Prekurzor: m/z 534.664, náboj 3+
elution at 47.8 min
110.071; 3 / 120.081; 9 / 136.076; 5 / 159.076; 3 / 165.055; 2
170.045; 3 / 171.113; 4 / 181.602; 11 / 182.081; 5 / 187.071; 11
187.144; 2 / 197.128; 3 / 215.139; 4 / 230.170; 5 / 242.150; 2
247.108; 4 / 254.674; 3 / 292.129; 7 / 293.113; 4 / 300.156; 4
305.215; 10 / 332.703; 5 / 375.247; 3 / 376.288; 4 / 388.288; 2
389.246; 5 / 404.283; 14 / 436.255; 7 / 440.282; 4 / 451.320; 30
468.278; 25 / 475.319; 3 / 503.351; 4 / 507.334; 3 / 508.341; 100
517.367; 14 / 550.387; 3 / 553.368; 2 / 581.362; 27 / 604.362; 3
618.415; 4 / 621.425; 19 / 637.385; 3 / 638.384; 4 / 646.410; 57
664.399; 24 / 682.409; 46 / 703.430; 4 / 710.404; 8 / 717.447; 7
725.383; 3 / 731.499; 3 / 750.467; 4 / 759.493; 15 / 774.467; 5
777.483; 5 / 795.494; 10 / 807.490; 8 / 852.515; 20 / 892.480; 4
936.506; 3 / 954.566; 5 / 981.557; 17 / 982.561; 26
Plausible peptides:
1. [TMTpro]-YITIGELGK[TMTpro]: 99%
PTMs: a TMTpro tag on the N-terminus and a TMTpro tag on K9
Formula: C62[13C]14H126N12[15N]4O20
Monoisotopic mass: 1600.9685 Da
Share of listed intensity explained: 59%
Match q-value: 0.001
Source protein: Pseudouridylate synthase TRUB1 (Trub1, Q8C0D0)
Protein positions: 137-145
Precursor neutral mass: 1600.970 Da
Stretches of unproven order: none
Assignments: 508.341 is y2 | 682.409 is b3 | 451.320 is y1 | 581.362 is b2 | 468.278 is b1 | 664.399 is b3-H2O | 852.515 is b5 | 621.425 is y3 | 981.557 is b6 | 187.071 is int GE | 795.494 is b4 | 305.215 is cleaved tag | 807.490 is y5 | 777.483 is b4-H2O | 136.076 is imm Y | 215.139 is int IT | 440.282 is a1 | 300.156 is int IGE | 171.113 is int IG | 750.467 is y4 | 197.128 is int IT-H2O | 159.076 is int GE-CO | 254.674 is y2++ | 187.144 is int IT-CO | 553.368 is a2

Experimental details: This one is from Mus musculus. The sample: multiplex: pooled TMTpro-16plex channels of mixed experimental conditions. Protease for the digest: trypsin. How were the spectra acquired? On Orbitrap Eclipse, using HCD.